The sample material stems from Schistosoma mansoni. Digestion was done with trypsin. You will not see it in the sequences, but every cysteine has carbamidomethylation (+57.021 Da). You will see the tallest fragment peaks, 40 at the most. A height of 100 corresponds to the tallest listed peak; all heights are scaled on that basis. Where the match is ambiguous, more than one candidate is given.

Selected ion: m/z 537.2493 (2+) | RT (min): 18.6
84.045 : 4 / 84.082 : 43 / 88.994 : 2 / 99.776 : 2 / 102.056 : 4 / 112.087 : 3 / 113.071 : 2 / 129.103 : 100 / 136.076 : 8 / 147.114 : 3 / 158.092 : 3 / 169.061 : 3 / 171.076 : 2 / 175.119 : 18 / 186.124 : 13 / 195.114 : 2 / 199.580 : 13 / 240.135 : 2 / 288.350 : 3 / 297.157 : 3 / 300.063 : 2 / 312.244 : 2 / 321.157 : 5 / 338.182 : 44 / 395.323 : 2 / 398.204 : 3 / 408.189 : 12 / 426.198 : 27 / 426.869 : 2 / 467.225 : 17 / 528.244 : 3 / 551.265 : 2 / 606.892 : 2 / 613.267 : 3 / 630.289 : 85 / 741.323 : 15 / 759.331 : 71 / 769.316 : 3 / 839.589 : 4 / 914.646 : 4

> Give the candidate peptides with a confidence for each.
* EGKEYEYR - 0.99

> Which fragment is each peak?
175.12 is y_1 +R; 338.18 is y_2 +Y; 467.23 is y_3 +E; 630.29 is y_4 +Y; 759.33 is y_5 +E; 158.09 is y_1-NH3; 321.16 is y_2-NH3; 613.27 is y_4-NH3; 741.32 is y_5-H2O; 169.06 is b_2-H2O; 297.16 is b_3-H2O; 426.20 is b_4-H2O; 102.06 is a_1; 528.24 is prec-H2O++; 186.12 is internal GK; 84.05 is imm. E-H2O; 84.08 is imm. K-NH3; 112.09 is imm. R-NH3; 136.08 is imm. Y

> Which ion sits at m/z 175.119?
The ion y_1 accounts for m/z 175.119: the last residue (R), charge 1+.